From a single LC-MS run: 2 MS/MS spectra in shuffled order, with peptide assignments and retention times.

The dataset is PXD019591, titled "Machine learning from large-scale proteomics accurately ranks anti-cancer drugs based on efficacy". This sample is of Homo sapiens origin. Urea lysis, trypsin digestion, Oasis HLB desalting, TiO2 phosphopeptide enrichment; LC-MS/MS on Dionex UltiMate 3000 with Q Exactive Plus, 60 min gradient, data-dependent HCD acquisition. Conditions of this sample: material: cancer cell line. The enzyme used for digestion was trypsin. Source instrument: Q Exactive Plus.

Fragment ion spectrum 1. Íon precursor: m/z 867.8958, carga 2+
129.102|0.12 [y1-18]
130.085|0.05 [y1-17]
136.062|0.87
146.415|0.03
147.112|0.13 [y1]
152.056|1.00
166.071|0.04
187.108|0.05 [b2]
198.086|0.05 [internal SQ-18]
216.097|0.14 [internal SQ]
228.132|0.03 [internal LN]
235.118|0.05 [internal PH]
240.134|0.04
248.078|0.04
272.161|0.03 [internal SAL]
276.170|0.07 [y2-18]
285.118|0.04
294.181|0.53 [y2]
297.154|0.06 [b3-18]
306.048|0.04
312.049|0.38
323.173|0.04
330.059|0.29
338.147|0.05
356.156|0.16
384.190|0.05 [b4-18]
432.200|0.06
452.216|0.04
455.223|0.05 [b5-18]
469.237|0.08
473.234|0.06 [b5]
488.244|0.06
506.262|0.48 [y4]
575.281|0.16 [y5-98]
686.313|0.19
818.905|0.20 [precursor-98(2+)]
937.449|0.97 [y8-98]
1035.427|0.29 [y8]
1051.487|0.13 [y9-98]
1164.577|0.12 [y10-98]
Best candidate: VSQSALNPHQS(+79.97)PDFK, probability 99%
Elution time: 36.6 minutes

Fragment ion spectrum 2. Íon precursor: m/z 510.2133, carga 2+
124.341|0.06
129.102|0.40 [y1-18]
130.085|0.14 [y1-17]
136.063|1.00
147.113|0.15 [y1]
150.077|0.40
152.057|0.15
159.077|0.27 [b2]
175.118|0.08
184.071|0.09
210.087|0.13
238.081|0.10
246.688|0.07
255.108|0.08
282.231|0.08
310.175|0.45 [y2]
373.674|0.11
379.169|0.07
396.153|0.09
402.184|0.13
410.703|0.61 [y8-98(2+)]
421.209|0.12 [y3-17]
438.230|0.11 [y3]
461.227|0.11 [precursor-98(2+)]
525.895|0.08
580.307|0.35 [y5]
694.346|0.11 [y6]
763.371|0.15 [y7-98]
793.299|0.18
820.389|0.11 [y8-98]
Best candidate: TGS(+79.97)NAAQYK, probability 99%
Elution time: 23.7 minutes